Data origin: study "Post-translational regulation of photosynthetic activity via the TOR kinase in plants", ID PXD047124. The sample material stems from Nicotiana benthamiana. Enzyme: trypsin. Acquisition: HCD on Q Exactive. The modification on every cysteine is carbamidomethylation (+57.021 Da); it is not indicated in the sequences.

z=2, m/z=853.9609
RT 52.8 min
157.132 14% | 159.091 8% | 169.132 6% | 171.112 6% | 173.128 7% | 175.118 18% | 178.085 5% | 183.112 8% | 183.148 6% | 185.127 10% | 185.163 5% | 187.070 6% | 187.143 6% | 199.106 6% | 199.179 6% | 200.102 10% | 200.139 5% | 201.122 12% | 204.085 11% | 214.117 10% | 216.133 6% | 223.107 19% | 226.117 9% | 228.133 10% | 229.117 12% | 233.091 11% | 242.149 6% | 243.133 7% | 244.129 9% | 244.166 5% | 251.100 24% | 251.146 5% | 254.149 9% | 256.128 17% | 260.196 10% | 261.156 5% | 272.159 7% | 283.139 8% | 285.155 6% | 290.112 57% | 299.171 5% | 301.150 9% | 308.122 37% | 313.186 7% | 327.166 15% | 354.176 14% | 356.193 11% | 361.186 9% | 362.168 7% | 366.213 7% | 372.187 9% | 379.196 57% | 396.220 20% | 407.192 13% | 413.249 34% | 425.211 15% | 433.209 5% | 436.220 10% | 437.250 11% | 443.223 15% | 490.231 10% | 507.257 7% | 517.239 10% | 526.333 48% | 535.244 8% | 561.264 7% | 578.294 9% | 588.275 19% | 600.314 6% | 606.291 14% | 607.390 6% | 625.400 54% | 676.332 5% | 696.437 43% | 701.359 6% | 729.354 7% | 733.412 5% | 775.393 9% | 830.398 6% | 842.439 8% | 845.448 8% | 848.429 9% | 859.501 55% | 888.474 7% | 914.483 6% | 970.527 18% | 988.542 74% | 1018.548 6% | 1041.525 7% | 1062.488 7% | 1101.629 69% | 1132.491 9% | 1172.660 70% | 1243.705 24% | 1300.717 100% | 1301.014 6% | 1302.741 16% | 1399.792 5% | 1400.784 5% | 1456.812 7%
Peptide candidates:
1. YSGVGAAIEYAVLH(+15.99)LK (fairly high)
PTMs: oxidation on H14
Molecular formula: C79H123N19O23
Monoisotopic mass: 1705.9039 Da
Error: +1.9 ppm
Matched intensity: 71%
Backbone bonds with an ion: 13 of 15
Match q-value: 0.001
Order not shown by the fragments: Y1-S2, L15-K16
Matched peaks: {"internal-AI-CO": 157.132, "internal-AV": 171.112, "internal-AI": 185.127, "internal-GAA": 200.102, "internal-GVG": 214.117, "a2": 223.107, "internal-SGV-H2O": 226.117, "internal-VGA": 228.133, "b2-H2O": 233.091, "internal-IE": 243.133, "internal-SGV": 244.129, "b2": 251.100, "y2": 260.196, "internal-GVGA": 285.155, "b3-H2O": 290.112, "internal-VGAA": 299.171, "internal-SGVG": 301.150, "b3": 308.122, "internal-GAAI": 313.186, "internal-VLH(+15.99)": 366.213, "a4": 379.196, "y3-NH3": 396.220, "b4": 407.192, "y3": 413.249, "internal-AVLH(+15.99)": 437.250, "a6": 507.257, "b6-H2O": 517.239, "y4": 526.333, "b6": 535.244, "a7": 578.294, "b7-H2O": 588.275, "b7": 606.291, "y5": 625.400, "y6": 696.437, "b8-H2O": 701.359, "b9-H2O": 830.398, "precursor-NH3++": 845.448, "y7": 859.501, "y8-H2O": 970.527, "y8": 988.542, "y9": 1101.629, "y10": 1172.660, "y11": 1243.705, "y12": 1300.717, "y13": 1399.792, "y13 13C": 1400.784, "y14": 1456.812}